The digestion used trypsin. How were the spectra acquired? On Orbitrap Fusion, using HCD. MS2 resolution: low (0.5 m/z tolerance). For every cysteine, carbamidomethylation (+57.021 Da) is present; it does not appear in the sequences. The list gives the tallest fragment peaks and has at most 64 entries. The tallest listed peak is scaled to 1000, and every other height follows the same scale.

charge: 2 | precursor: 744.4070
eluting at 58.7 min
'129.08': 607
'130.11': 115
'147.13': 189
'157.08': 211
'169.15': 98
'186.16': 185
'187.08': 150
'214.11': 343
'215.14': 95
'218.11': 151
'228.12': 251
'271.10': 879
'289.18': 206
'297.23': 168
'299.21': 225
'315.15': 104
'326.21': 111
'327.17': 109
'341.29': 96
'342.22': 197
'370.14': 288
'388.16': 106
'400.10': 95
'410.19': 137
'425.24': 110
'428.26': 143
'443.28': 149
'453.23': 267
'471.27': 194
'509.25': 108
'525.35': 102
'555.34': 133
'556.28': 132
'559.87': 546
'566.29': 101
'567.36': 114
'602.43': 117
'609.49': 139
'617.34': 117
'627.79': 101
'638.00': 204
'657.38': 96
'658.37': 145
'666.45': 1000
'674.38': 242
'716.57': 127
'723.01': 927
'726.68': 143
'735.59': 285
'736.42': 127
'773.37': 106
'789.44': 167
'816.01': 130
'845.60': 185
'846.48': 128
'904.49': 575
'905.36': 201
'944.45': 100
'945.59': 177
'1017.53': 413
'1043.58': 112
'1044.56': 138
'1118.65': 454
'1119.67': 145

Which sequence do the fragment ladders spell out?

The precursor's neutral mass is 1486.799 Da, given m/z 744.4070 and charge 2+.

y series, read from the C-terminus, starting from water plus a proton (19.018):
y1 147.13: +128.11 = K/Q
y2 218.11: +70.98 = A
y3 289.18: +71.07 = A
y4 388.16: +98.98 = V
y6 617.34: +229.18 = possibly D + N, or K/Q + T
y7 674.38: +57.04 = G
y8 789.44: +115.06 = D
y9 904.49: +115.05 = D
y10 1017.53: +113.04 = L/I
y11 1118.65: +101.12 = T
From the last y ion to the intact peptide (MH+): 369.16 = a gap that this step does not resolve

For the b series, read from the N-terminus and start from a proton (1.007):
b(n) 157.08: +156.07 = possibly R, or G + V
b(n) 214.11: +57.03 = G
b(n) 271.10: +56.99 = G
b(n) 370.14: +99.04 = V
b(n) 471.27: +101.13 = T

Reading, N- to C-terminus: (156.07 Da)GGVTLDDG(229.18 Da)VAA(K/Q) (unresolved stretches are given as masses). I and L are not distinguished.

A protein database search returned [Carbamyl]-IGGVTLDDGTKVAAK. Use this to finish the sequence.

The gap of 156.07 is [Carbamyl]-I, calculated 156.090.
The gap of 229.18 is TK, calculated 229.143.
Peptide mass: 1486.799 Da (calculated).

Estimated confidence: very likely, 90%
Peak annotations:
ion	m/z
a1	129.08
y1	147.13
b1	157.08
a2	186.16
b2	214.11
y2	218.11
b3	271.10
y3	289.18
a4	342.22
b4	370.14
y4	388.16
a5	443.28
b5-18	453.23
b5	471.27
y10(2+)	509.25
y11(2+)	559.87
b6-18	566.29
y12(2+)	609.49
y6	617.34
y13(2+)	638.00
y7-17 or y14-18(2+)	657.38
y14(2+)	666.45
y7	674.38
parent-18(2+)	735.59
y8	789.44
y9	904.49
y9 iso1	905.36
a10	944.45
y10	1017.53
y11	1118.65
y11 iso1	1119.67